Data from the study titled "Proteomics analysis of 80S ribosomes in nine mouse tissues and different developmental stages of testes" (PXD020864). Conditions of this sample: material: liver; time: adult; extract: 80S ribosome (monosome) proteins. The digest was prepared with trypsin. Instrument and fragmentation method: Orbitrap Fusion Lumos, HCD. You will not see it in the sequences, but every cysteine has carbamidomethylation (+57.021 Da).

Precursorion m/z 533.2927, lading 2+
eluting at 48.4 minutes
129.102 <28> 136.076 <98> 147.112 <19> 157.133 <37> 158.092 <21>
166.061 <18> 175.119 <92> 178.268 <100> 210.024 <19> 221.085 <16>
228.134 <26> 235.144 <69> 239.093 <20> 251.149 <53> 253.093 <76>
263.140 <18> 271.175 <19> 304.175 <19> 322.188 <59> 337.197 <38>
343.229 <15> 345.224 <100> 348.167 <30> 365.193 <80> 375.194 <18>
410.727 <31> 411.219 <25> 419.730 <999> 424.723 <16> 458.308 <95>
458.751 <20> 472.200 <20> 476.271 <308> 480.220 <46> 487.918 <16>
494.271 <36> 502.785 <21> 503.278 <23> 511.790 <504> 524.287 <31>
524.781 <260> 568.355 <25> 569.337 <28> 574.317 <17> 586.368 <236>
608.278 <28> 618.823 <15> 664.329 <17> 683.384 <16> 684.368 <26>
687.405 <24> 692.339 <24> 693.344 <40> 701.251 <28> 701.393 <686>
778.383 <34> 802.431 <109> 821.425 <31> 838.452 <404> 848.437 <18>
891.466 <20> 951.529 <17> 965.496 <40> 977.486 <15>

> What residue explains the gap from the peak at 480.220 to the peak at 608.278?
Measured gap 128.058 versus residue mass 128.059: a match to glutamine (Q).

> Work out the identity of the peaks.
158.092 -> y1-NH3 | 175.119 -> y1 | 228.134 -> b2 | 251.149 -> internal LH | 253.093 -> internal HD | 271.175 -> y2-NH3 | 337.197 -> a3 | 345.224 -> y3 | 365.193 -> b3 | 410.727 -> y7-H2O++ | 411.219 -> y7-NH3++ | 419.730 -> y7++ | 458.308 -> y4 | 476.271 -> y8++ | 480.220 -> b4 | 524.287 -> precursor-H2O++ | 524.781 -> precursor-NH3++ | 569.337 -> y5-NH3 | 586.368 -> y5 | 608.278 -> b5 | 683.384 -> y6-H2O | 684.368 -> y6-NH3 | 701.393 -> y6 | 778.383 -> b7 | 821.425 -> y7-NH3 | 838.452 -> y7 | 891.466 -> b8 | 951.529 -> y8

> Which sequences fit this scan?
(+43.01)-ALHDQLGLR 85% / anything else 15%

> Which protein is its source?
Long-chain fatty acid transport protein 2 (Slc27a2, O35488), residues 94 to 102.

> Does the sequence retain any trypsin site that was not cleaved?
It has none.

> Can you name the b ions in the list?
b2, b3, b4, b5, b7 and b8.